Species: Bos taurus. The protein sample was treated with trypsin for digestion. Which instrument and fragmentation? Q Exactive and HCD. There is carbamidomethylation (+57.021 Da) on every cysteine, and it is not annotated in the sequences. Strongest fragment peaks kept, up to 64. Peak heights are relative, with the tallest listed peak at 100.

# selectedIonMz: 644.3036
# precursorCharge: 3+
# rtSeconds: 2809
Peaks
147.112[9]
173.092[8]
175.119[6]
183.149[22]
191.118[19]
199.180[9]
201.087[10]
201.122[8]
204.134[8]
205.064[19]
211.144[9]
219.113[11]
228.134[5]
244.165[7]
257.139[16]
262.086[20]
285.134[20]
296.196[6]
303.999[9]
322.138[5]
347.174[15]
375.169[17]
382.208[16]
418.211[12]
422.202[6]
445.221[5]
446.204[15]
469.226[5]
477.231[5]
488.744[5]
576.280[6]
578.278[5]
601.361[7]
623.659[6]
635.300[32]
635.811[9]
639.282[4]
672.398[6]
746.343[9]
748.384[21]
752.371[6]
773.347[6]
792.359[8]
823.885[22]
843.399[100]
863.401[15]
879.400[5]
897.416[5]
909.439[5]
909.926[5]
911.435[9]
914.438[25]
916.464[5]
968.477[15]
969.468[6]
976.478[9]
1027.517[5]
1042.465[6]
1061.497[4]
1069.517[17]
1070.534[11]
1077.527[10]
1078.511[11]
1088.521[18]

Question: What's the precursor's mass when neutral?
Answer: That works out to 1929.889 Da: (m/z − 1.00728) × 3.

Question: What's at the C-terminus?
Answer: Residue: lysine (K).

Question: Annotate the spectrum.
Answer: 147.112 (y1), 204.134 (y2), 477.231 (y5), 578.278 (y6), 879.400 (y9), 1042.465 (y10), 823.885 (y16^2), 897.416 (y17^2), 285.134 (b2), 639.282 (b6), 752.371 (b7), 445.221 (b8^2), 576.280 (b10^2), 257.139 (a2)

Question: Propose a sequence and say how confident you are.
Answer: HFPEAGIHYVDSTTGDGK (prob. 99%)

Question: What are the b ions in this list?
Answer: b2, b6, b7, b8 and b10.